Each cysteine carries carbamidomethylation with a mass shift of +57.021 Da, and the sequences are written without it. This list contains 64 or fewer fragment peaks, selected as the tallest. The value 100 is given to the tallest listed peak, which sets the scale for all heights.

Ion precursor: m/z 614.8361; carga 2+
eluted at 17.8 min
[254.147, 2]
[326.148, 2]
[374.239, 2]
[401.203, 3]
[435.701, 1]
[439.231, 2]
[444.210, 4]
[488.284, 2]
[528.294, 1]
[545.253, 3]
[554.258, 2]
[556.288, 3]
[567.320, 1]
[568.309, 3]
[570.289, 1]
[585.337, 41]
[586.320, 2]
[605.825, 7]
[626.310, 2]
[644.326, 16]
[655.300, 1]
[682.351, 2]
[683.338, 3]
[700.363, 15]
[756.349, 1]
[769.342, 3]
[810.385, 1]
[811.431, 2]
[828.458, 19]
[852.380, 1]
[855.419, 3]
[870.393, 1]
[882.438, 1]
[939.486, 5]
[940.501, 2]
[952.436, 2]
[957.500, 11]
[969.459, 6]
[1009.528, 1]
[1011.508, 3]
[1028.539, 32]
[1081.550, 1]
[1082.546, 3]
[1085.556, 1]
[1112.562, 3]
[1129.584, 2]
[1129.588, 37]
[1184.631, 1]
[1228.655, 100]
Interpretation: VTAEKDPNNLK, probability 0.99
PTMs: none; Matched intensity: 82%; Protein match: Glyceraldehyde-3-phosphate dehydrogenase (gap, A0A3M7L5I1); Protein positions: 75-85; Organism: Chryseobacterium nematophagum; Neutral mass: 1227.658 Da; Order taken from the database: none
Marked peaks: 254.147: b3-H2O, 326.148: int(PNN), 374.239: y3, 401.203: b4, 439.231: int(PNNL), 444.210: int(AEKD), 488.284: y4, 556.288: y10-H2O^2, 568.309: y5-NH3, 585.337: y5, 605.825: parent-H2O^2, 626.310: b6-H2O, 644.326: b6, 682.351: y6-H2O, 683.338: y6-NH3, 700.363: y6, 811.431: y7-NH3, 828.458: y7, 855.419: b8, 939.486: y8-H2O, 952.436: b9-NH3, 957.500: y8, 969.459: b9, 1011.508: y9-NH3, 1028.539: y9, 1082.546: b10, 1112.562: y10-NH3, 1129.584: y10, 1228.655: parent

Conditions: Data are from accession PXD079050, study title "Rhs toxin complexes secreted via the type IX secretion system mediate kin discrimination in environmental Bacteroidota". Sample from Chryseobacterium nematophagum. Experimental condition: material: culture supernatant (secreted proteins); genotype: wild type; time: overnight culture; extract: TCA precipitation. Proteins were cut into peptides with trypsin. Tandem mass spectra were obtained on timsTOF HT.